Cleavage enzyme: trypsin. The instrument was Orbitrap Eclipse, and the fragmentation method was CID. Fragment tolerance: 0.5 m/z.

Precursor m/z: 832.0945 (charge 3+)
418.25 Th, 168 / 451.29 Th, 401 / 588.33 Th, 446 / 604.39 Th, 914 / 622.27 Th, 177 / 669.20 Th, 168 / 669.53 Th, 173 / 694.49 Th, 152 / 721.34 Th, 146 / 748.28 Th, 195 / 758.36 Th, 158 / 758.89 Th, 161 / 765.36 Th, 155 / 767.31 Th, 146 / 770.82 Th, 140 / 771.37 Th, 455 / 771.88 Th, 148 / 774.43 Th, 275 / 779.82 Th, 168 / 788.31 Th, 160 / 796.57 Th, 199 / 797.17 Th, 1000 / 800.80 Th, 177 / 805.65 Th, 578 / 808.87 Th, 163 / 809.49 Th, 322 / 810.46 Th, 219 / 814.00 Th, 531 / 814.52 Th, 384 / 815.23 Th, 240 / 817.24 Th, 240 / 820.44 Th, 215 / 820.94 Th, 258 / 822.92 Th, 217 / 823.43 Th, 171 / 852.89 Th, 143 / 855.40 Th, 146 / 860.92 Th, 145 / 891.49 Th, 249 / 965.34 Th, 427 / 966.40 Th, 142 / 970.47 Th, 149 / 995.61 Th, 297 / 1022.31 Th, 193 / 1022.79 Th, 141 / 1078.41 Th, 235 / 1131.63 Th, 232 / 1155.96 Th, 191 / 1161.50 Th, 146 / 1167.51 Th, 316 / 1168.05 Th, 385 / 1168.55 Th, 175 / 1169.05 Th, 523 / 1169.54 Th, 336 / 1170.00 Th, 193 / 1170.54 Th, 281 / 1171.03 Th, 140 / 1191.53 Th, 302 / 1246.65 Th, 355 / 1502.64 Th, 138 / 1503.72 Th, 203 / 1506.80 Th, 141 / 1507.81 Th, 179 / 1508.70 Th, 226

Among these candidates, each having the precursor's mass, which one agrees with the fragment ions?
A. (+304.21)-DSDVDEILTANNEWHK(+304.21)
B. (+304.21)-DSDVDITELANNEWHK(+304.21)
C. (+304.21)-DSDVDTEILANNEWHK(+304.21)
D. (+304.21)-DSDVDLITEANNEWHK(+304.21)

Option: A; peptide: (+304.21)-DSDVDEILTANNEWHK(+304.21). b and y ion matches: 11 for A, 7 for B, 8 for C and 7 for D.

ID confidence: 99%
Ions assigned: 451.29 is y1 | 588.33 is y2 | 622.27 is b3 | 721.34 is b4 | 765.36 is y10^2 | 774.43 is y3 | 796.57 is b12^2 | 820.94 is y11-H2O^2 | 860.92 is b13^2 | 965.34 is b6 | 966.40 is b6 iso1 | 1022.31 is b15^2 | 1078.41 is b7 | 1131.63 is y6 | 1191.53 is b8